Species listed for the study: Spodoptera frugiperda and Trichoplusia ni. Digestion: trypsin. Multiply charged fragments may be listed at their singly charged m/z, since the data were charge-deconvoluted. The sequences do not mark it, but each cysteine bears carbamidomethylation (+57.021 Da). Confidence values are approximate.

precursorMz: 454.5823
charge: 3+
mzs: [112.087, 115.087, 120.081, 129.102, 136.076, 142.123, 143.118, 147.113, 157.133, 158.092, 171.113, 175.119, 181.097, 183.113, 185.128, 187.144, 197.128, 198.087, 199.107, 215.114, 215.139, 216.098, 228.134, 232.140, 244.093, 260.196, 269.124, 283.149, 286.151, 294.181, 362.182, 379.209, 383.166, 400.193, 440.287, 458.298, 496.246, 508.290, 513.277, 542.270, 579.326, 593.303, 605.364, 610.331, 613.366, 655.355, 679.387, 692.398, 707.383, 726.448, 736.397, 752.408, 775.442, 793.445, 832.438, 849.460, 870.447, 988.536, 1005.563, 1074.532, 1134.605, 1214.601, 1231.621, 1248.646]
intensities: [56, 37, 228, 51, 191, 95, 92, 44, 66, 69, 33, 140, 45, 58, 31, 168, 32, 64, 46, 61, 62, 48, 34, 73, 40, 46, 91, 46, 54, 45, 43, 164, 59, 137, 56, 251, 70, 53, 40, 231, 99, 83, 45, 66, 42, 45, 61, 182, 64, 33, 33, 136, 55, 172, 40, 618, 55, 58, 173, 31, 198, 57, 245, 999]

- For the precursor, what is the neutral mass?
  M = (m/z − 1.00728) × 3 = 1360.725 Da.

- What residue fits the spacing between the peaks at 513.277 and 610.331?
  The two peaks differ by 97.054; this matches proline (P), residue mass 97.053.

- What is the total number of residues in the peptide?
  Peptide length = 11 residues.

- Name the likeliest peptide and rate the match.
  - INERPPLYFGR (99%)

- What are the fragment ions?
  [(1248.65, "y_10"), (849.46, "y_7"), (1231.62, "y_10-NH3"), (542.27, "y_4"), (120.08, "imm(F)"), (1134.61, "y_9"), (136.08, "imm(Y)"), (1005.56, "y_8"), (379.21, "y_3"), (175.12, "y_1"), (400.19, "internal NER"), (752.41, "y_6"), (593.30, "b_5-NH3"), (232.14, "y_2"), (496.25, "b_4-NH3"), (158.09, "y_1-NH3"), (610.33, "b_5"), (707.38, "b_6"), (679.39, "a_6"), (215.11, "y_2-NH3"), (988.54, "y_8-NH3"), (112.09, "imm(R-NH3)"), (286.15, "internal ER"), (216.10, "internal NE-CO"), (655.36, "y_5"), (362.18, "y_3-NH3"), (244.09, "internal NE"), (832.44, "y_7-NH3"), (513.28, "b_4"), (228.13, "b_2")]

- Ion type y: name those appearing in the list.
  y1, y2, y3, y4, y5, y6, y7, y8, y9 and y10.

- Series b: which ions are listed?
  b2, b4, b5 and b6.

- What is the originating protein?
  tRNA-dihydrouridine(47) synthase [NAD(P)(+)] (LOC118273146, A0A9R0DA39, Spodoptera frugiperda), residues 568 to 578 (not unique: other genes encoding it, 1).